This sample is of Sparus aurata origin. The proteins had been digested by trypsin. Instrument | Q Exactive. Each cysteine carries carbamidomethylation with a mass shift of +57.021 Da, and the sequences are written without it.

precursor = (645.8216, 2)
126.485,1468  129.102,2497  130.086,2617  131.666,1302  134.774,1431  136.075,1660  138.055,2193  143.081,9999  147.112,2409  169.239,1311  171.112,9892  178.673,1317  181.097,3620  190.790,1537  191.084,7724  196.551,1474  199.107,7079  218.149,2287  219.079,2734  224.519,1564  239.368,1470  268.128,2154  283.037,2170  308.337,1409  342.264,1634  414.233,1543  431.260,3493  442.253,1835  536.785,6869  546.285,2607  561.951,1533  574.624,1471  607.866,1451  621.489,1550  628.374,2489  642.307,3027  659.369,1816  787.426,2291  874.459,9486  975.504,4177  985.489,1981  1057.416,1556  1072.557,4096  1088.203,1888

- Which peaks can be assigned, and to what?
  y1 +K = 147.112, y2 +A = 218.149, y4 +NV = 431.260, y5 +D = 546.285, y6 +L = 659.369, y8 +GA = 787.426, y9 +S = 874.459, y10 +T = 975.504, y11 +P = 1072.557, y11(2+) = 536.785, b2 +SM = 219.079, y1-H2O = 129.102, y1-NH3 = 130.086, y4-NH3 = 414.233, a2 = 191.084, VA internal = 171.112, PT-H2O internal = 181.097, PT internal = 199.107

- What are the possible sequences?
  SMPTSGALDNVAK, very strong

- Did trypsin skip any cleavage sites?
  No missed sites.

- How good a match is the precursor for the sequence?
  The mass error is +0.1 ppm, as the calculated m/z is 645.8216.

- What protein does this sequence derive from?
  Phosphoglucomutase 1 (efcab7, A0A671W646), residues 415 to 427 (shared; other genes: 1).